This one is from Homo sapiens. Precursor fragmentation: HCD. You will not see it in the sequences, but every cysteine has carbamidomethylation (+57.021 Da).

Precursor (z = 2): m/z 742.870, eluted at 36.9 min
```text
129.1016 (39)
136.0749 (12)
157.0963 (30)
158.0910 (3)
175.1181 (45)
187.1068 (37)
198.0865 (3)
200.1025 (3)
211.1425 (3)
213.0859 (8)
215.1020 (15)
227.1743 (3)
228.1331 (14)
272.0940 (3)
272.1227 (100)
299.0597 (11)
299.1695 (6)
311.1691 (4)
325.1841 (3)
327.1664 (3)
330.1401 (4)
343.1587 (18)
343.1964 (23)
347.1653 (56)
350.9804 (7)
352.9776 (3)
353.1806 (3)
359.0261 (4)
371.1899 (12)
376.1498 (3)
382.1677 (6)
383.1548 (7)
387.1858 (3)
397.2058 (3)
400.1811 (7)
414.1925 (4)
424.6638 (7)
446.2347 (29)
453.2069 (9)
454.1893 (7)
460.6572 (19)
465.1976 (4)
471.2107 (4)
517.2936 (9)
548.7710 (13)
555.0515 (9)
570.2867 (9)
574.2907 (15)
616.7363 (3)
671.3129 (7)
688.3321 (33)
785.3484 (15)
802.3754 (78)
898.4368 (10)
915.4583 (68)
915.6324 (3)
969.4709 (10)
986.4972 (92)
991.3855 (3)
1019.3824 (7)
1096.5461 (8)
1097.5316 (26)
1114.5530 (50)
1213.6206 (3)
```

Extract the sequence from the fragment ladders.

The precursor ion at m/z 742.870 carries charge 2+, so its neutral mass is 1483.725 Da.

Here is the y series, read from the C-terminus and starting from water plus a proton (19.018):
y1 175.1181: +156.1003 = R
y3 347.1653: +172.0472 = a gap (could be D + G, in either order)
y4 446.2347: +99.0694 = V
y5 574.2907: +128.0560 = Q
y6 688.3321: +114.0414 = N
y7 802.3754: +114.0433 = N
y8 915.4583: +113.0829 = L/I
y9 986.4972: +71.0389 = A
y10 1114.5530: +128.0558 = Q
y11 1213.6206: +99.0676 = V
Gap from the last y ion to MH+: 271.11 = a gap (could be D + R, in either order)

Here is the b series, read from the N-terminus and starting from a proton (1.007):
b? 157.0963: +156.0890 = a gap (could be R, or G + V, in either order)
b? 272.1227: +115.0264 = D
b? 371.1899: +99.0672 = V
b? 570.2867: +199.0968 = a gap (could be A + Q, in either order)

That gives [156.0890 Da]DVQALNNQV[172.0472 Da]R; these steps do not settle the rest. L stands for leucine or isoleucine, which have the same mass.

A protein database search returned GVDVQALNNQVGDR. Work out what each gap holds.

156.0890 = GV (calculated 156.090)
172.0472 = GD (calculated 172.048)
Whole peptide: calculated 1483.738 Da, measured 1483.725.

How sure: 0.99
Peak annotations:
- y1, 175.1181
- y3, 347.1653
- y4, 446.2347
- y5, 574.2907
- y6, 688.3321
- y7, 802.3754
- y8, 915.4583
- y9, 986.4972
- y10, 1114.5530
- y11, 1213.6206
- b2, 157.0963
- b3, 272.1227
- b4, 371.1899
- b6, 570.2867
- y1-NH3, 158.0910
- y3-NH3, 330.1401
- y6-NH3, 671.3129
- y7-NH3, 785.3484
- y8-NH3, 898.4368
- y9-NH3, 969.4709
- y10-H2O, 1096.5461
- y10-NH3, 1097.5316
- y10-H2O^2, 548.7710
- b4-H2O, 353.1806
- a2, 129.1016
- a4, 343.1964
- VD-CO internal, 187.1068
- QA internal, 200.1025
- VD internal, 215.1020
- VQ internal, 228.1331
- VQA internal, 299.1695
- DVQ internal, 343.1587
- QVGD internal, 400.1811
- DVQA internal, 414.1925